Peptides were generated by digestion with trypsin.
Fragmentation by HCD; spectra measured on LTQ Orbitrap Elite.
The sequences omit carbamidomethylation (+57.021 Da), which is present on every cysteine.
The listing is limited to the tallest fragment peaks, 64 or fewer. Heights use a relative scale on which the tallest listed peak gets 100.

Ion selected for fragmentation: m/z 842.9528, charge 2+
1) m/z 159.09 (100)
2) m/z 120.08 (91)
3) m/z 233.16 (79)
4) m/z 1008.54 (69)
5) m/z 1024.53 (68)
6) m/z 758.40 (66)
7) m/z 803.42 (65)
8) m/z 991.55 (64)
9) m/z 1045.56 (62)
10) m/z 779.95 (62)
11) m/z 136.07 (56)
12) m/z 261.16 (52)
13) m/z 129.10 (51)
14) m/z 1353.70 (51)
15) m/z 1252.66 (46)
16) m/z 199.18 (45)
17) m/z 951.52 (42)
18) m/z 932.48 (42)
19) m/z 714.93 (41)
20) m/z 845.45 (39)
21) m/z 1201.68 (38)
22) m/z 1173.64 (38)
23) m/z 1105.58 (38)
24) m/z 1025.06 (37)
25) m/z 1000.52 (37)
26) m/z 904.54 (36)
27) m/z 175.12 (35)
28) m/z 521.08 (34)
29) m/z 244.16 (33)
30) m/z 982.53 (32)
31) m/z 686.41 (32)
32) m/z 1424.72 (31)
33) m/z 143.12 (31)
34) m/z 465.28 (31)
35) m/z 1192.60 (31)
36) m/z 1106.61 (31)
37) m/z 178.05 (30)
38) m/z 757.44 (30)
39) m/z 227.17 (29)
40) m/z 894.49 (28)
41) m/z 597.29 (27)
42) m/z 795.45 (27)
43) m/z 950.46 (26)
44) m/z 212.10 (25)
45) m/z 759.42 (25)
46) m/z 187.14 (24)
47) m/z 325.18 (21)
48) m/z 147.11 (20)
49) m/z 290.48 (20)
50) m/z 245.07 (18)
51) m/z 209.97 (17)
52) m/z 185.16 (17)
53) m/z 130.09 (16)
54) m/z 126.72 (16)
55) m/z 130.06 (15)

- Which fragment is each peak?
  {"Imm-F": 120.08, "y1-18": 129.10, "y1-17": 130.09, "y1": 147.11, "a2": 233.16, "b2": 261.16, "y6": 686.41, "y7": 757.44, "y8": 904.54, "y9": 991.55, "y10": 1105.58, "y11": 1252.66, "y12": 1353.70, "y13": 1424.72}

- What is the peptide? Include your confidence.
  FLATFNSFAIQGQIK [almost certain, 99%]

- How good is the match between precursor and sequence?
  Error in ppm: -4.4 (calculated m/z 842.9565).

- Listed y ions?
  y1, y6, y7, y8, y9, y10, y11, y12 and y13.

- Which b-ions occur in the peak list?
  b2.

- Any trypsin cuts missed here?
  There are none.